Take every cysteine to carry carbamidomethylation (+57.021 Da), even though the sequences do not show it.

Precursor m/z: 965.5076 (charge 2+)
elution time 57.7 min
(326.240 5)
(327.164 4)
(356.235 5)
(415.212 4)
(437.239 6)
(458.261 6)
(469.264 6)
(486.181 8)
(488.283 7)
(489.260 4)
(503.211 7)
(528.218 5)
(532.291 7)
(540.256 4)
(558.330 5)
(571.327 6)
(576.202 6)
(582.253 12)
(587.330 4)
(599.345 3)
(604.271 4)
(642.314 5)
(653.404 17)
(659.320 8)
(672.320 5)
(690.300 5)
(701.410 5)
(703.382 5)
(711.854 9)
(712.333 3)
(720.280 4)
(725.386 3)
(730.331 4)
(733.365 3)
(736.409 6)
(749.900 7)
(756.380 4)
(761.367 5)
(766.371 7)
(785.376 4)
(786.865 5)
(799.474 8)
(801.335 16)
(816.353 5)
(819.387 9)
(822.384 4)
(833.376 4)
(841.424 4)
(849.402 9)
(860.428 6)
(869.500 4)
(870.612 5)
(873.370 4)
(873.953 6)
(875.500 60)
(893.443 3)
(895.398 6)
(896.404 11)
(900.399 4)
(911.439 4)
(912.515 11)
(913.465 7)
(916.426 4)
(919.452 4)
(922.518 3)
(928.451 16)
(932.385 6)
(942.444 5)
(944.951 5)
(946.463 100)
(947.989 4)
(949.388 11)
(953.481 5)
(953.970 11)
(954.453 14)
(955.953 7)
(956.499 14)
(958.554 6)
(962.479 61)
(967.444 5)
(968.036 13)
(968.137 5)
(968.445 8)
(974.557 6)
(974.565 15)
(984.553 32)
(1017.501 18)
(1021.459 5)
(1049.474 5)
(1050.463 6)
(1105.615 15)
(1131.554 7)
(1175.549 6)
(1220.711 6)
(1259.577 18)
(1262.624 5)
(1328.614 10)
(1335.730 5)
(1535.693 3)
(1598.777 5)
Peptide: VLLMTLQNAPPGLDYER (prob. 0.99)
Molecular formula: C86H140N22O26S
Intensity explained: 29%
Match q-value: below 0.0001
Identified fragments: 582.253 (y4); 849.402 (y7); 946.463 (y8); 1017.501 (y9); 1131.554 (y10); 1259.577 (y11); 326.240 (b3); 558.330 (b5); 799.474 (b7); 984.553 (b9); 928.451 (y8-H2O); 653.404 (b6-H2O); 956.499 (precursor-H2O^2)

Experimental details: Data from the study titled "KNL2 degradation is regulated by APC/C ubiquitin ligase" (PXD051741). Sample species: Arabidopsis thaliana. Sample conditions: extract: IgG bead affinity purification, in-gel tryptic digest. The proteins underwent trypsin digestion. The instrument used was maXis.